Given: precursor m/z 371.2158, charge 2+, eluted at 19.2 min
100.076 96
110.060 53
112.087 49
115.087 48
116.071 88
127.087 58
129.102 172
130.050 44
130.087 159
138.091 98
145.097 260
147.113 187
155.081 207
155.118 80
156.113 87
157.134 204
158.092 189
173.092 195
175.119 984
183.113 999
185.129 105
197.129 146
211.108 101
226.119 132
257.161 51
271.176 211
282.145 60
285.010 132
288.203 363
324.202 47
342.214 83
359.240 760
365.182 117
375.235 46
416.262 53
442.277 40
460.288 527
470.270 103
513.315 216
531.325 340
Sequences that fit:
- PLGDALR, probability 35%
- PPTSAIR, probability 15%
- TPPSALR, probability 10%
- anything else, probability 40%
More than one peptide fits the precursor and some of the fragments.
Measured neutral mass: 740.417 Da
Marked peaks for the leading candidate: {"imm(R-NH3)": 112.087, "y1-NH3": 158.092, "y1": 175.119, "y2-NH3": 271.176, "y2": 288.203, "y3-NH3": 342.214, "y3": 359.240, "b4-H2O": 365.182}

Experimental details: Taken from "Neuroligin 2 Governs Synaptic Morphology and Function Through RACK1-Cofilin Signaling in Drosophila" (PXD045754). The specimen is from Drosophila melanogaster. The sample: extract: affinity pull-down. Cleaved with trypsin. MS2 spectra: HCD, acquired on Q Exactive.